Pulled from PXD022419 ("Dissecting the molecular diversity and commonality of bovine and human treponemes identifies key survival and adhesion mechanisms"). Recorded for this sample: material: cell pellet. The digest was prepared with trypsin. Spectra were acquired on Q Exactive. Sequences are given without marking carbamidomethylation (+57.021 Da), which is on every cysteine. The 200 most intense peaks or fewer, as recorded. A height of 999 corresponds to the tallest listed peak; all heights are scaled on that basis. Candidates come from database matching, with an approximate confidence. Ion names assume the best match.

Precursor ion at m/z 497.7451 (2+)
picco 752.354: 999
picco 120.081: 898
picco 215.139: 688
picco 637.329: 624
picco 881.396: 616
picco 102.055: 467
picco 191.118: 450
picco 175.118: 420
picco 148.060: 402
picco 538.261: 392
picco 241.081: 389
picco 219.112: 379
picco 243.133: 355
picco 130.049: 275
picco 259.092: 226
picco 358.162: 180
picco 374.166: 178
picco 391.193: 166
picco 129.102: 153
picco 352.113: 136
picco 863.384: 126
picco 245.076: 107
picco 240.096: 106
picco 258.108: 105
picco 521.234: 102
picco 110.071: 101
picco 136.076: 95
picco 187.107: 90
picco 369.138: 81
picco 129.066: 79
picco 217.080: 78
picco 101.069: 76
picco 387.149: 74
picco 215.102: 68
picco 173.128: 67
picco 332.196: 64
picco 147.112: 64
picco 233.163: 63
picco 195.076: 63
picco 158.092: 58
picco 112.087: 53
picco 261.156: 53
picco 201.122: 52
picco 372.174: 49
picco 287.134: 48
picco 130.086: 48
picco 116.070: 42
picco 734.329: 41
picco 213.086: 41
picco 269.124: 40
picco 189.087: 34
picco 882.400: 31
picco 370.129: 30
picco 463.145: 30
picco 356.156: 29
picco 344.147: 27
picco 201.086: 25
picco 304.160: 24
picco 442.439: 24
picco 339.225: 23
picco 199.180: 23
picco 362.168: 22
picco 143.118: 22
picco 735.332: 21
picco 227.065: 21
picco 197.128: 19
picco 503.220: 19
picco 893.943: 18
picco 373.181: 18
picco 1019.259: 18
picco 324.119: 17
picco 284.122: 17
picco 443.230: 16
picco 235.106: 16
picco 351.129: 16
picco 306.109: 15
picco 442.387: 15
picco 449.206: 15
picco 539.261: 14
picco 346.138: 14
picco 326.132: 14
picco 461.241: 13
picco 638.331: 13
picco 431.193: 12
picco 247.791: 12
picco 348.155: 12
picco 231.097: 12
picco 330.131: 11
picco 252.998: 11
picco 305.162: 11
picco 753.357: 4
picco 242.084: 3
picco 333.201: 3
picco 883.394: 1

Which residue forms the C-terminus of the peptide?
Arginine (R)

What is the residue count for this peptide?
8 residues.

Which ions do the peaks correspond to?
175.118 y1
304.160 y2
391.193 y3
538.261 y4
637.329 y5
752.354 y6
881.396 y7
243.133 b2
358.162 b3
158.092 y1-NH3
287.134 y2-NH3
373.181 y3-H2O
374.166 y3-NH3
521.234 y4-NH3
863.384 y7-H2O
215.139 a2
187.107 internal DV-CO
189.087 internal SE-CO
215.102 internal DV
217.080 internal SE
227.065 internal ED-H2O
235.106 internal FS
245.076 internal ED
326.132 internal EDV-H2O
344.147 internal EDV
362.168 internal DVF
102.055 Imm-E
112.087 Imm-R-NH3
120.081 Imm-F
305.162 y2 isotope
539.261 y4 isotope
638.331 y5 isotope
753.357 y6 isotope
882.400 y7 isotope

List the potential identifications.
IEDVFSER [99%]

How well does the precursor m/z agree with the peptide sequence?
The mass error is -1.1 ppm, as the calculated m/z is 497.7456.

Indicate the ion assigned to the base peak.
The signal at m/z 752.354 is annotated y6: the last 6 residues (DVFSER), charge 1+.

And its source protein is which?
N-acetylglucosamine-6-phosphate deacetylase (nagA, A0A0B7H168, Treponema phagedenis), residues 31 to 38 (other genes whose proteins hold it: 1).

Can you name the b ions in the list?
b2 and b3.